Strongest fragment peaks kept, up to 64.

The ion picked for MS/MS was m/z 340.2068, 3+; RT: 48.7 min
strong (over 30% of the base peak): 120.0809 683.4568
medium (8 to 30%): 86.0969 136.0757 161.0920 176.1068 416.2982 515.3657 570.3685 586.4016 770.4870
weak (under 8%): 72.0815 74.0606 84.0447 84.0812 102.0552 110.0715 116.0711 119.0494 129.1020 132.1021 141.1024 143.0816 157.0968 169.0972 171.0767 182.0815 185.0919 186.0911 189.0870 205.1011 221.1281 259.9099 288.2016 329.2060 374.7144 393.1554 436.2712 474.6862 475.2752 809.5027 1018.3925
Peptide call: FTSPAVKRL
Certainty: 0.99
PTMs: none
Formula: C47H79N13O12
Theoretical neutral mass: 1017.5971 Da
Share of listed intensity explained: 82%
Backbone bonds with an ion: 8 of 8
Neutral mass: 1017.599 Da
What each peak is:
  683.4568 y6
  120.0809 imm. F
  586.4016 y5
  770.4870 y7
  515.3657 y4
  86.0969 imm. L/I
  161.0920 int. TS-28
  416.2982 y3
  189.0870 int. TS
  169.0972 int. PA
  221.1281 a2
  72.0815 imm. V
  157.0968 int. SP-28
  141.1024 int. PA-28
  185.0919 int. SP
  84.0812 imm. K-17
  436.2712 y8^2
  74.0606 imm. T
  132.1021 y1
  171.0767 int. TS-18
  288.2016 y2

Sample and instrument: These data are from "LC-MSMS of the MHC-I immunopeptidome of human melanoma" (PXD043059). The sample was prepared from Homo sapiens. The sample: extract: MHC class I immunoprecipitated peptides. Digestion enzyme: none used. Mass spectrometer: orbitrap.